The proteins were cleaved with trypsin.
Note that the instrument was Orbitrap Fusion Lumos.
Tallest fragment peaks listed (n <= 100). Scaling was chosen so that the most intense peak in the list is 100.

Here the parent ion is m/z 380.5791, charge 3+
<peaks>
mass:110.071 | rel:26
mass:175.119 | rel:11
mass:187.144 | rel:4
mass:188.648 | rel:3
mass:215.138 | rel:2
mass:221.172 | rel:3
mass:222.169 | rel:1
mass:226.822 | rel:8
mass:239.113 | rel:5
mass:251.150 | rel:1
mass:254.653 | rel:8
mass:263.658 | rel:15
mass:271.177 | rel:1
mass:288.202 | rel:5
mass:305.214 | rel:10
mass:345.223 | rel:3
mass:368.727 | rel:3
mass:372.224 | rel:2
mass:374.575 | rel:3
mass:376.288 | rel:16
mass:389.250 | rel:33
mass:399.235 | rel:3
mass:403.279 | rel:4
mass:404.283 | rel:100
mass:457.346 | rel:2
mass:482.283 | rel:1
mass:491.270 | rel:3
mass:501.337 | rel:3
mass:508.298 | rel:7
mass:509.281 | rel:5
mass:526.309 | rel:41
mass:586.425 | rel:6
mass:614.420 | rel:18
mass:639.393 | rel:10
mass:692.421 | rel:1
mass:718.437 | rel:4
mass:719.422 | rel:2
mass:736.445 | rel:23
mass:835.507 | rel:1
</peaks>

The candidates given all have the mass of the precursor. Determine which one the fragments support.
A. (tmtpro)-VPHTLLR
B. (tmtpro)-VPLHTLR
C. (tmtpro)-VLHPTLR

Answer: B

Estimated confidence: firm, 99%
Fragment ions:
110.071 → imm(H)
175.119 → y1
187.144 → int(TL-CO)
215.138 → int(TL)
239.113 → int(HT)
251.150 → int(LH)
254.653 → y4-H2O++
263.658 → y4++
271.177 → y2-NH3
288.202 → y2
305.214 → whole tag
368.727 → y6++
372.224 → y3-NH3
374.575 → p-H2O+++
376.288 → a1
389.250 → y3
404.283 → b1
501.337 → b2
508.298 → y4-H2O
509.281 → y4-NH3
526.309 → y4
586.425 → a3
614.420 → b3
639.393 → y5
718.437 → y6-H2O
719.422 → y6-NH3
736.445 → y6